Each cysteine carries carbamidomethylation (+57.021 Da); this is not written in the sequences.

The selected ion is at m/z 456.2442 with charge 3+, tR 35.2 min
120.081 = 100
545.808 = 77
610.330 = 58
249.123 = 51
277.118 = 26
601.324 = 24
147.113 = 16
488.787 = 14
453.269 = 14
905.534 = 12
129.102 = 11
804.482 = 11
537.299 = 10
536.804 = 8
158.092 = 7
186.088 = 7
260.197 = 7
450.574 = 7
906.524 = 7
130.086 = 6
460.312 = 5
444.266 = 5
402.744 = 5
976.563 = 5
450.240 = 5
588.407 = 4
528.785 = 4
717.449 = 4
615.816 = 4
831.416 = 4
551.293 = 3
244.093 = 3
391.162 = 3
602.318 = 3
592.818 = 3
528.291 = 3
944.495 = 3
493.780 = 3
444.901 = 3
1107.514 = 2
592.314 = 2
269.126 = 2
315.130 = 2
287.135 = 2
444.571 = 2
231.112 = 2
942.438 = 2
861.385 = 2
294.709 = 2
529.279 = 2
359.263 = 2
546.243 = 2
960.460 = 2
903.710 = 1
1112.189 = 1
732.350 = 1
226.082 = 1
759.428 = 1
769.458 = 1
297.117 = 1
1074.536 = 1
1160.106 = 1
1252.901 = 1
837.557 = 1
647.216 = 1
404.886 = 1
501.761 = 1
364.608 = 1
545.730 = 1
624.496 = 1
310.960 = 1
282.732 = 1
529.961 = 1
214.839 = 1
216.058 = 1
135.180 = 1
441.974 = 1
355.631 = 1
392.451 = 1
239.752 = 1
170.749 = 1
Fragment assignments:
- 147.113: y1 +K
- 260.197: y2 +I
- 359.263: y3 +V
- 460.312: y4 +T
- 588.407: y5 +K
- 294.709: y5++
- 717.449: y6 +E
- 804.482: y7 +S
- 402.744: y7++
- 905.534: y8 +T
- 453.269: y8++
- 976.563: y9 +A
- 488.787: y9++
- 545.808: y10++ +N
- 610.330: y11++ +E
- 277.118: b2 +FE
- 391.162: b3 +N
- 129.102: y1-H2O
- 130.086: y1-NH3
- 444.266: y8-H2O++
- 536.804: y10-H2O++
- 537.299: y10-NH3++
- 601.324: y11-H2O++
- 249.123: a2
- 450.240: p-H2O+++
- 450.574: p-NH3+++
- 158.092: internal NA-CO
- 186.088: internal NA
- 226.082: internal EN-H2O
- 244.093: internal EN
- 269.126: internal NAT-H2O
- 287.135: internal NAT
- 297.117: internal ENA-H2O
- 315.130: internal ENA
- 120.081: imm F
Peptide matches:
  FENATSEKTVIK (secure)
Monoisotopic mass: 1365.7140 Da; Share of listed intensity explained: 86%; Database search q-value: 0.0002; Source protein: Pre-mRNA-splicing factor ATP-dependent RNA helicase-like protein cdc28 (cdc28, Q10752); Protein positions: 502-513; Precursor neutral mass: 1365.711 Da

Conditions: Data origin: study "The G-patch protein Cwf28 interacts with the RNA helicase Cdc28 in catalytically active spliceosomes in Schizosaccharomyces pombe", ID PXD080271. Sample source (organism): Schizosaccharomyces pombe. enzyme=trypsin. Spectra were acquired by HCD fragmentation; the instrument was LTQ Orbitrap Elite.